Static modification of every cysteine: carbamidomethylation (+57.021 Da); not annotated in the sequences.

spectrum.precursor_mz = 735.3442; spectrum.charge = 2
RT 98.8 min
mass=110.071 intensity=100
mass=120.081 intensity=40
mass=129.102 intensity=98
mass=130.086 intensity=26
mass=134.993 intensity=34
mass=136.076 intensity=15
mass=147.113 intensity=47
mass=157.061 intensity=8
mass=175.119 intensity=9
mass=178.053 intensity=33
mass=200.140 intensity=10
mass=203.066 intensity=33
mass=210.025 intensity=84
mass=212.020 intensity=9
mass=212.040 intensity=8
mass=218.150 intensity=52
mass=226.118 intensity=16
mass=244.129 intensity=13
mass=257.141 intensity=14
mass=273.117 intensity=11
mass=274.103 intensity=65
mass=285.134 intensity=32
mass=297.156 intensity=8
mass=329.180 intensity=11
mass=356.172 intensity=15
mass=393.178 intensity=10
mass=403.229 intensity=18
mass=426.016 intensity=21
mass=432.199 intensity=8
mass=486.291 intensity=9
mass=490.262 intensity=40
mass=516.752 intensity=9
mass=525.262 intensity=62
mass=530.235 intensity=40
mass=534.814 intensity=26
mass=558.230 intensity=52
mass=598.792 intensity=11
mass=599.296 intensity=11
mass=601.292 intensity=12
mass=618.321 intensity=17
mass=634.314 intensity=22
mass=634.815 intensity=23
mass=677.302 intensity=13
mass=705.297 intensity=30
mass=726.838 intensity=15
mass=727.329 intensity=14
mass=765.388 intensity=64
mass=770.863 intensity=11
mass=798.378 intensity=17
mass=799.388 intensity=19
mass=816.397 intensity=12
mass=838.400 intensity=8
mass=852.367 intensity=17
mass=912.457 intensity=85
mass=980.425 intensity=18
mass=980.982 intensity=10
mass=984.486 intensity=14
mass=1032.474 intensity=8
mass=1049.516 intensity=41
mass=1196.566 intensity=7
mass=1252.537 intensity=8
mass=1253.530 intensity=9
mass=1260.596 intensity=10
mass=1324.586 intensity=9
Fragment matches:
ion	m/z
y1	147.11
y2	218.15
y4	403.23
y5	490.26
y6	618.32
y7	765.39
y8	912.46
y9	1049.52
y9^2	525.26
y10^2	598.79
y11^2	634.31
b2	203.07
b3	274.10
b5	558.23
b6	705.30
b7	852.37
b8	980.43
b11	1252.54
y1-H2O	129.10
y1-NH3	130.09
y2-H2O	200.14
y3-NH3	329.18
y6-NH3	601.29
y9-NH3^2	516.75
a5	530.24
a6	677.30
internal FH-CO	257.14
internal QSG	273.12
internal FH	285.13
internal AFH	356.17
internal FHF	432.20
immonium H	110.07
immonium F	120.08
y10^2 iso1	599.30
y11^2 iso1	634.82
b11 iso1	1253.53
Leading candidate: SDAFHFFQSGQAK [99%]
PTMs: none
Formula: C67H92N18O20
Calculated monoisotopic mass: 1468.6735 Da
Explained intensity: 72%
Cleavages seen: 10 of 12
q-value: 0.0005
Precursor neutral mass: 1468.674 Da

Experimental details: Species listed for the study: Homo sapiens and Mus musculus. Protein digestion was performed with trypsin. MS/MS acquired on Q Exactive.